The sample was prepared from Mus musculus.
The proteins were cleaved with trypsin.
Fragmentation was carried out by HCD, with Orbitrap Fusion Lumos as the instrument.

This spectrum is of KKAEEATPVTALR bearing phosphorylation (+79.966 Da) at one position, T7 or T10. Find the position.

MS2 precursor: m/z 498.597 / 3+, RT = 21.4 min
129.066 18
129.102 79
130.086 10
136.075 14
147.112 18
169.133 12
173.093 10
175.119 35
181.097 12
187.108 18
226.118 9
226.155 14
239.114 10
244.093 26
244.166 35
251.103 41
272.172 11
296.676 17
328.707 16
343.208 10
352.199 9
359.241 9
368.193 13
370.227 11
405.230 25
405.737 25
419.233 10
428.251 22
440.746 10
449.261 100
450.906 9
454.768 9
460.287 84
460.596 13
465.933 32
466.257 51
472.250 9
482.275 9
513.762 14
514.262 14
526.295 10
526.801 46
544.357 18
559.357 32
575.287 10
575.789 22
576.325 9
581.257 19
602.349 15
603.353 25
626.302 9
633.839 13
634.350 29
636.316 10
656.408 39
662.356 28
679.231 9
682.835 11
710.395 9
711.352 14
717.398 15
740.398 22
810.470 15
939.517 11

Site = T7; peptide = KKAEEAT(ph)PVTALR. y4 at 460.287, y5 at 559.357 and y6 at 656.408 can be matched with the modification on T7, but not with it on T10.

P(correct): 0.99
Peak identities:
m/z 175.12: y1
m/z 359.24: y3
m/z 460.29: y4
m/z 559.36: y5
m/z 656.41: y6
m/z 328.71: y6 2+
m/z 129.10: b2 2+
m/z 370.23: y7-H3PO4 2+
m/z 939.52: y9-H3PO4
m/z 634.35: y12-H3PO4 2+
m/z 740.40: b7-H3PO4
m/z 465.93: parent-H3PO4 3+